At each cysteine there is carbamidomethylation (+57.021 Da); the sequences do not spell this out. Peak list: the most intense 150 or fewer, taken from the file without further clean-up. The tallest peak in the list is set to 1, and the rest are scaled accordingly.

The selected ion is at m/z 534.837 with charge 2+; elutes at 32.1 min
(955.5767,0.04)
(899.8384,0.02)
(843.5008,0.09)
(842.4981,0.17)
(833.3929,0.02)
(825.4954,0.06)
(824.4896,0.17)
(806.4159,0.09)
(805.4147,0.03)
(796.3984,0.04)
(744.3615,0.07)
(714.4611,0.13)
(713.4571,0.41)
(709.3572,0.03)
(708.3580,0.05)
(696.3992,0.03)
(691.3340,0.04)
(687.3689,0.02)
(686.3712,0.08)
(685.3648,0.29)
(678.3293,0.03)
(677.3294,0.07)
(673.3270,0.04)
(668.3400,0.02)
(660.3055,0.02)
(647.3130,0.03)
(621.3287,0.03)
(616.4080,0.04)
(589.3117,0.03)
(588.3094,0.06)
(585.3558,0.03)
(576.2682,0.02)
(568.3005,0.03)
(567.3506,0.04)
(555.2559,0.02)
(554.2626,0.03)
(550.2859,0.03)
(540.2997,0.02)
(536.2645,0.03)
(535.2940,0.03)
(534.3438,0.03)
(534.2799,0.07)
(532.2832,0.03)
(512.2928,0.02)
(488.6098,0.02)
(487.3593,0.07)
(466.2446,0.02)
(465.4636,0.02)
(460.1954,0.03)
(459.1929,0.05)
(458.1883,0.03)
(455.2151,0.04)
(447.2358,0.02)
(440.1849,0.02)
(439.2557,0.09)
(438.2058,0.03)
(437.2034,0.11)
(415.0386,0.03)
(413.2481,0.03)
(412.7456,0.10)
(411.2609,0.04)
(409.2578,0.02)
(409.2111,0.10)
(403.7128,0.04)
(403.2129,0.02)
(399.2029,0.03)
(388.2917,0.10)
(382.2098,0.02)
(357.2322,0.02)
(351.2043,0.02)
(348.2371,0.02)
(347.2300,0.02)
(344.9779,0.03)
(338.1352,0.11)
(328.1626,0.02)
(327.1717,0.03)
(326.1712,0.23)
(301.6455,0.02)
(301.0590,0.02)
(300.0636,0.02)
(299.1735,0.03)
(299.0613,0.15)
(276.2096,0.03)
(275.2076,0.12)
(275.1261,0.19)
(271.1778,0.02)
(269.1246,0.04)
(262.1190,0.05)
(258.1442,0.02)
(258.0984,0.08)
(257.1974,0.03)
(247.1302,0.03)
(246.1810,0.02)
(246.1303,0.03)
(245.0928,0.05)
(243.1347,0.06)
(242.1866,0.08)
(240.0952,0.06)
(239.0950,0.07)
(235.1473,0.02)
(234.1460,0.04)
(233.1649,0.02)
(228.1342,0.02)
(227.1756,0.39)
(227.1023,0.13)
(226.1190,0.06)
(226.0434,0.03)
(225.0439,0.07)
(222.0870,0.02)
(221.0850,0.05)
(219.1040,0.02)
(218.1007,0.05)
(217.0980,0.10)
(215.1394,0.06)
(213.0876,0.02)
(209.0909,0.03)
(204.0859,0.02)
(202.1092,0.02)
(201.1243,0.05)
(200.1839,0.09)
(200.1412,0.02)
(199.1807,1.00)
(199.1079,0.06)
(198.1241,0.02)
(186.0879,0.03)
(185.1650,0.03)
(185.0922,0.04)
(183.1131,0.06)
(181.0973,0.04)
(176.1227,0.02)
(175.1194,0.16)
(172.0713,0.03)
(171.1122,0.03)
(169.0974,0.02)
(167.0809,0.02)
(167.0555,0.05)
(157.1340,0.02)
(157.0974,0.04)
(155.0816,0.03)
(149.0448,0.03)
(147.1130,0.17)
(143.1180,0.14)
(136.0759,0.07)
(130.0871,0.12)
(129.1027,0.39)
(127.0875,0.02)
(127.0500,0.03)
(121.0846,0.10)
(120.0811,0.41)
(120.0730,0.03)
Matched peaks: 129.1027 [y1-18] | 130.0871 [y1-17] | 147.1130 [y1] | 199.1807 [a2] | 200.1839 [a2 iso1] | 227.1756 [b2] | 257.1974 [y2-18] | 275.2076 [y2] | 276.2096 [y2 iso1] | 326.1712 [internal PEV] | 327.1717 [internal PEV iso1] | 357.2322 [y6^2] | 388.2917 [y3] | 412.7456 [y7-18^2] | 413.2481 [y7-18^2 iso1] | 439.2557 [internal PEVI] | 455.2151 [internal EPEV] | 487.3593 [y4] | 567.3506 [internal PEVIK] | 616.4080 [y5] | 713.4571 [y6] | 714.4611 [y6 iso1] | 824.4896 [y7-18] | 825.4954 [y7-18 iso1] | 842.4981 [y7] | 843.5008 [y7 iso1] | 955.5767 [y8]
Sequence: LIEPEVIKK
Probability correct: 99%
Other contenders: none
Modifications: none
Molecular formula: C50H89N11O14
Cleavages seen: 8 of 8
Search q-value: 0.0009

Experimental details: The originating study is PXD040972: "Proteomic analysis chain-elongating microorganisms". A chain-elongating enrichment culture dominated by Clostridium kluyveri was grown in batch bioreactors with ethanol as the only substrate (or with added acetate or butyrate) to test whether the catabolic stoichiometry shifts, for example to direct ethanol-to-hexanoate conversion. Whole-cell shotgun proteomics compared biomass from the inoculum with samples taken at the start of later metabolic phases of the ethanol-only batch, each injected in technical replicate. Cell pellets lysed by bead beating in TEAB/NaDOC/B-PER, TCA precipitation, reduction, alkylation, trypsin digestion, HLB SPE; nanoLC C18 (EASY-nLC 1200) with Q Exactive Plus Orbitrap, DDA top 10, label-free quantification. Recorded for this sample: organism: Clostridium kluyveri-dominated enrichment culture; material: cell pellet; medium: mineral medium. The proteins were cleaved with trypsin. Fragmented using HCD.